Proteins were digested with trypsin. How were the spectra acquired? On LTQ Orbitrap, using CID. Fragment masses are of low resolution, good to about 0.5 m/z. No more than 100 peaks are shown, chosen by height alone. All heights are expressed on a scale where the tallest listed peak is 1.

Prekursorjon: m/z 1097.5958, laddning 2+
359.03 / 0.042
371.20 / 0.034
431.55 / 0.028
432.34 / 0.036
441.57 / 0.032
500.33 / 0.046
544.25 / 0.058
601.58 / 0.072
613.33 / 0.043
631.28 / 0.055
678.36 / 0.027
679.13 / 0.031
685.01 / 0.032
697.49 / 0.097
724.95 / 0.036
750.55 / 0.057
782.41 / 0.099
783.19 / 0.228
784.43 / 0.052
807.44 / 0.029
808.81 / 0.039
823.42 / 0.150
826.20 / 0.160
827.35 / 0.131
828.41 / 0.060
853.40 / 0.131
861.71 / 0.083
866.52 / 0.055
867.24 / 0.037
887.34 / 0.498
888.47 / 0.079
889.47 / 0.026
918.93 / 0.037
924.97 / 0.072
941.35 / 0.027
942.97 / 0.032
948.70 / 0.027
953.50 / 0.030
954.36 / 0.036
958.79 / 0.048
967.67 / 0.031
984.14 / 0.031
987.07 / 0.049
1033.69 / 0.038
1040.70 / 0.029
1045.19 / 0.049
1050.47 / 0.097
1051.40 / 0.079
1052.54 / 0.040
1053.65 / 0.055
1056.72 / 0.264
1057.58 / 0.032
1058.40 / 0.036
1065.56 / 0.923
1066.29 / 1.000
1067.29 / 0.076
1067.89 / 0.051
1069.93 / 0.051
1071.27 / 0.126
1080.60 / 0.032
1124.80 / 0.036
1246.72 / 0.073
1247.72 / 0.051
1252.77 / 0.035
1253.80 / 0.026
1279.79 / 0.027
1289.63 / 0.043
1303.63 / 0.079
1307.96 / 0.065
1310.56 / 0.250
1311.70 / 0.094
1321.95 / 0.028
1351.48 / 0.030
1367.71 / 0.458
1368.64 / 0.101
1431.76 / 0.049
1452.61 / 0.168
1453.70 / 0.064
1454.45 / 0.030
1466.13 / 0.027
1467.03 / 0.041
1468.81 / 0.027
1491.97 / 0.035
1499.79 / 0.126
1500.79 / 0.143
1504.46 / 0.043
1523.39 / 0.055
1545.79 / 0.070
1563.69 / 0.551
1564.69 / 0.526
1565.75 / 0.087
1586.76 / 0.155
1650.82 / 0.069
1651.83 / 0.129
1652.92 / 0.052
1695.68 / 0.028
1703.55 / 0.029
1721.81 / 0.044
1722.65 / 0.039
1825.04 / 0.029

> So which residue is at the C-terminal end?
R, arginine.

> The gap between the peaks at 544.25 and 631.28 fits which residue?
They sit 87.03 apart, and that matches serine (S) (residue mass 87.03).

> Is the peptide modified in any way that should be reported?
Yes. Modification list: oxidation on M16.

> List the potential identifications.
LFVIASPVGPYYPSGM[Oxidation]KPVR [high]

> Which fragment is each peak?
371.20 y(3), 887.34 y(8), 1050.47 y(9), 1310.56 y(11), 1367.71 y(12), 1563.69 y(14), 782.41 y(14)++, 1650.82 y(15), 826.20 y(15)++, 1721.81 y(16), 861.71 y(16)++, 544.25 b(5), 631.28 b(6), 1695.68 b(16), 1545.79 y(14)-H2O, 613.33 b(6)-H2O, 866.52 b(9)-H2O, 1289.63 b(12)-H2O, 953.50 a(10), 888.47 y(8) isotope, 1051.40 y(9) isotope, 1311.70 y(11) isotope, 1368.64 y(12) isotope, 1564.69 y(14) isotope, 1722.65 y(16) isotope

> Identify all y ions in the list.
y3, y8, y9, y11, y12, y14, y15 and y16.

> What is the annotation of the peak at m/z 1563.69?
The ion observed at m/z 1563.69 is y(14). It represents the last 14 residues (PVGPYYPSGMKPVR), charge 1+.

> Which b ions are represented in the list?
b5, b6 and b16.

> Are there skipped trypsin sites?
Missed cleavages: none.